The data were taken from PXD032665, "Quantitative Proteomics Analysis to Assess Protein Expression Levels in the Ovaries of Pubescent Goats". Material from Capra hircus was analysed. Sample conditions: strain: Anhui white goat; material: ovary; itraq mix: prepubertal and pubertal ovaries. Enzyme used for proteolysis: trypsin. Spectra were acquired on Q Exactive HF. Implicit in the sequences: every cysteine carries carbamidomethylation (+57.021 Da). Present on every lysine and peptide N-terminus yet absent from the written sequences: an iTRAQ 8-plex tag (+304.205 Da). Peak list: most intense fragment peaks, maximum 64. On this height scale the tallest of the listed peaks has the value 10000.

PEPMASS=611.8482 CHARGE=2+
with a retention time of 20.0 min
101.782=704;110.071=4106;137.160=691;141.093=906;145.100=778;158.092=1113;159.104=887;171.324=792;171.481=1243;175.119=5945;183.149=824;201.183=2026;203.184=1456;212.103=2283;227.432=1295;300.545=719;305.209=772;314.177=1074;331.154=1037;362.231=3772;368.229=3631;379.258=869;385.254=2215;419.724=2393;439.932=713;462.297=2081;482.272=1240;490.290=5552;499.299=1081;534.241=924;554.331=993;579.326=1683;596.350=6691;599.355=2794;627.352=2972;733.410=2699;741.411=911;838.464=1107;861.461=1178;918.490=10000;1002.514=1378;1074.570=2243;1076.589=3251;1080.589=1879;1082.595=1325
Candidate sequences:
1. GQHPNPLR	99%
Modified residues: only the fixed ones
Elemental formula: C46[13C]7H87N18[15N]O14
Theoretical neutral mass: 1221.6885 Da
Precursor error: -5.4 ppm
Intensity explained: 57%
Backbone bonds with an ion: 6 of 7
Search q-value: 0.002
Species: Capra hircus
Precursor neutral mass: 1221.682 Da
Residues the ladder does not order: P6-L7
Fragment matches: {"y1+": 175.119, "y3+": 385.254, "y4+": 499.299, "y5+": 596.350, "y6+": 733.410, "y7+": 861.461, "b1+": 362.231, "b2+": 490.290, "b3+": 627.352, "b5++": 419.724, "y1-NH3+": 158.092, "y3-NH3+": 368.229, "y4-NH3+": 482.272, "y5-NH3+": 579.326, "a2+": 462.297, "a3+": 599.355, "internal PN": 212.103, "immonium H": 110.071}